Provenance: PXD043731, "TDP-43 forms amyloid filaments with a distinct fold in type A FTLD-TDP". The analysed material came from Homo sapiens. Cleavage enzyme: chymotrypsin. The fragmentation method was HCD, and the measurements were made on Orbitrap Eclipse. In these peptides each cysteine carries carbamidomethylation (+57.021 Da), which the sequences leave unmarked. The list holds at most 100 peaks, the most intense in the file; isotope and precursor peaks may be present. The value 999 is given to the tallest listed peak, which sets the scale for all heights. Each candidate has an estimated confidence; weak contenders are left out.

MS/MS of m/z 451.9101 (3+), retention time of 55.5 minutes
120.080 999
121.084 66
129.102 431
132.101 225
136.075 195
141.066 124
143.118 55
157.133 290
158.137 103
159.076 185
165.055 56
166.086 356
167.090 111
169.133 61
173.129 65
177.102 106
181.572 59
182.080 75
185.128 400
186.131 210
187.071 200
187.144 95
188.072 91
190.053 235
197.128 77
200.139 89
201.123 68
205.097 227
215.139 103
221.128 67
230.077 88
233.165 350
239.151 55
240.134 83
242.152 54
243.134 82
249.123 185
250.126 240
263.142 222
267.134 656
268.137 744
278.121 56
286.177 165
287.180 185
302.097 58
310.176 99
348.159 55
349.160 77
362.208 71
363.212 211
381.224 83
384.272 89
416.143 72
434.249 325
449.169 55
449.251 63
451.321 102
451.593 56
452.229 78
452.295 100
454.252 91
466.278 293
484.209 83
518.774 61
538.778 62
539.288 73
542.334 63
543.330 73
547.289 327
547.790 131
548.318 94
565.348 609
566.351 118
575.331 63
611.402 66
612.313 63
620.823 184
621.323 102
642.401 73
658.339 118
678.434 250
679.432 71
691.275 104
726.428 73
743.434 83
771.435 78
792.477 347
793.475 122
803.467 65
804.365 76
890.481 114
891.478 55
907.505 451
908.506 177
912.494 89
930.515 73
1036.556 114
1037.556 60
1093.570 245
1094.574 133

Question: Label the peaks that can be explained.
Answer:
imm(F)	120.08
imm(F) M+1	121.08
imm(Y)	136.08
y1	182.08
a2	233.17
y2	310.18
int. VRK	384.27
int. GEDN	416.14
int. FGED	449.17
y3-17	449.25
y7^2+	454.25
y3	466.28
y8^2+	518.77
y9-17^2+	538.78
y9^2+	547.29
y9^2+ M+1	547.79
y4-17	548.32
y4	565.35
y4 M+1	566.35
y10-17^2+	612.31
y10^2+	620.82
y10^2+ M+1	621.32
y5	678.43
y5 M+1	679.43
y6	792.48
y6 M+1	793.48
y7-17	890.48
y7-17 M+1	891.48
y7	907.51
y7 M+1	908.51
y8	1036.56
y8 M+1	1037.56
y9	1093.57
y9 M+1	1094.57

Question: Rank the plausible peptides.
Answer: {"IFGEDNIVRKY": "confident, 99%"}

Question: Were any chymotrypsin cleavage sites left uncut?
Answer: 1, namely after F2.

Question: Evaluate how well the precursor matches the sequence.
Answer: -0.3 ppm, based on a calculated m/z of 451.9102.

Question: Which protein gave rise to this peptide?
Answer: Voltage-dependent R-type calcium channel subunit alpha-1E (CACNA1E, Q15878), residues 71 to 81.